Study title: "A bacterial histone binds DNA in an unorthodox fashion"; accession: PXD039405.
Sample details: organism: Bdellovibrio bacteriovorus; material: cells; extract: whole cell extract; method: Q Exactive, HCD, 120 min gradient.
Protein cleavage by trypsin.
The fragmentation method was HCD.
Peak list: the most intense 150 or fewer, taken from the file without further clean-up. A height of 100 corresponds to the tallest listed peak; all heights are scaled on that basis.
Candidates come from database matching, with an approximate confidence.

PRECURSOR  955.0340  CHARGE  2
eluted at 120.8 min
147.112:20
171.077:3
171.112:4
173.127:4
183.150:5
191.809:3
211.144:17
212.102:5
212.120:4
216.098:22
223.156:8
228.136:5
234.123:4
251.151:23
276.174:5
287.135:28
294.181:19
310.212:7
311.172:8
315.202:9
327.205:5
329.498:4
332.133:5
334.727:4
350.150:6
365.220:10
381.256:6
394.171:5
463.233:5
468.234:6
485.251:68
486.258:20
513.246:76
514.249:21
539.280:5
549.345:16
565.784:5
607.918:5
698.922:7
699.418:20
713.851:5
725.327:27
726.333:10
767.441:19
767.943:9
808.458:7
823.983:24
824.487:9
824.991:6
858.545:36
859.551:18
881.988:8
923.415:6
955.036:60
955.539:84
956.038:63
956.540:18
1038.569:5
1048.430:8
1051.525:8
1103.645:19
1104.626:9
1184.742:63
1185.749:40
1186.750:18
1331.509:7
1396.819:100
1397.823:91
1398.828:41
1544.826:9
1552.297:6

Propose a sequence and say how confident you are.
1. FDLHPDPTKPLVALAFK: 99%

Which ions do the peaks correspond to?
  147.112 y(1)
  294.181 y(2)
  365.220 y(3)
  549.345 y(5)
  858.545 y(8)
  1184.742 y(11)
  1396.819 y(13)
  698.922 y(13)^2
  767.441 y(14)^2
  823.983 y(15)^2
  513.246 b(4)
  725.327 b(6)
  923.415 b(8)
  1051.525 b(9)
  1544.826 b(14)
  808.458 b(15)^2
  881.988 b(16)^2
  565.784 b(10)-18^2
  485.251 a(4)
  955.036 precursor^2
  171.112 internal VA
  183.150 internal PL-28
  211.144 internal PL
  223.156 internal LH-28
  251.151 internal LH
  310.212 internal PLV
  327.205 internal PTK
  463.233 internal DLHP
  539.280 internal PDPTK
  486.258 a(4) iso1
  514.249 b(4) iso1
  726.333 b(6) iso1
  767.943 y(14)^2 iso1
  824.487 y(15)^2 iso1
  824.991 y(15)^2 iso2
  859.551 y(8) iso1
  955.539 precursor^2 iso1
  956.038 precursor^2 iso2
  956.540 precursor^2 iso3
  1185.749 y(11) iso1
  1186.750 y(11) iso2
  1397.823 y(13) iso1
  1398.828 y(13) iso2